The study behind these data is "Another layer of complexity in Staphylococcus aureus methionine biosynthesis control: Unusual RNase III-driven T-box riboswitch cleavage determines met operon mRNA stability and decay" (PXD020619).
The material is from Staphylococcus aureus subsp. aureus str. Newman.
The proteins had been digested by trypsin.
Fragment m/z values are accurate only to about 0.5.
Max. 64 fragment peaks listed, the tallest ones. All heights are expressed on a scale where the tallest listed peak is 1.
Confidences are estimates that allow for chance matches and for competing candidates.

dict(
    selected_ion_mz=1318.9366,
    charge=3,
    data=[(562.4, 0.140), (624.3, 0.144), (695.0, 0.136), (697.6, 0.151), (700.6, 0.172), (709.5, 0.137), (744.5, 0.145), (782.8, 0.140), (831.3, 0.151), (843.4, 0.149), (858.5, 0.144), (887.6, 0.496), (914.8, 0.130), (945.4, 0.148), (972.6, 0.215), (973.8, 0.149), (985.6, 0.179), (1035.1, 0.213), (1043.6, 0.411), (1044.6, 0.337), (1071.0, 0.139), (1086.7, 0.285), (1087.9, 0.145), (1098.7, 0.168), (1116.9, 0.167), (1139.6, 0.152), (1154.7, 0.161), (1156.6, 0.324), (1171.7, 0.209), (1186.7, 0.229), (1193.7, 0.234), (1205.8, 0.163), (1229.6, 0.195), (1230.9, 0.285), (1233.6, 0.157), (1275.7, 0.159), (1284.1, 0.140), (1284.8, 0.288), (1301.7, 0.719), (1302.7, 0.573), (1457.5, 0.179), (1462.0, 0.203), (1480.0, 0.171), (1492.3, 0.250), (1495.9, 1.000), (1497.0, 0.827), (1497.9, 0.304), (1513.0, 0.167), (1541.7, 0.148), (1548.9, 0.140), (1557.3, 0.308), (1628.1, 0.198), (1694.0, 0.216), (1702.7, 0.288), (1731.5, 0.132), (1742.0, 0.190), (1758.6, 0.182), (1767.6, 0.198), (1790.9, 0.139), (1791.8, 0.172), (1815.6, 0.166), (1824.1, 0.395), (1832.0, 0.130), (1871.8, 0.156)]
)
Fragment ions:
mz,ion
843.4,y6
972.6,y7 +E
1043.6,y8 +A
1156.6,y9 +L
1495.9,y12 +PQN
1742.0,y14 +DM
709.5,b13++
1548.9,b14 +M
1790.9,b16 +EI
1230.9,b21++
1492.3,b26++
1702.7,b29++ +EQY
1098.7,b10-H2O or b19-H2O++
1139.6,y18++ or y9-NH3
973.8,y7 13C
1044.6,y8 13C
1497.0,y12 13C
1791.8,b16 13C
Peptide call: EADNTEKQTVTSLMEIMYEDMPQNLAEQYEIYK 0.90
Mods: none | Chemical formula: C170H264N40O62S3 | Matched intensity: 35% | From protein: Pyruvate dehydrogenase E1 component subunit alpha (pdhA, P60089) | Position in protein: 333-365 | Species: Staphylococcus aureus | Order not shown by the fragments: E1-L13, E15-I16, M17-E19, D20-M21, P22-N24, Q28-Y29, E30-K33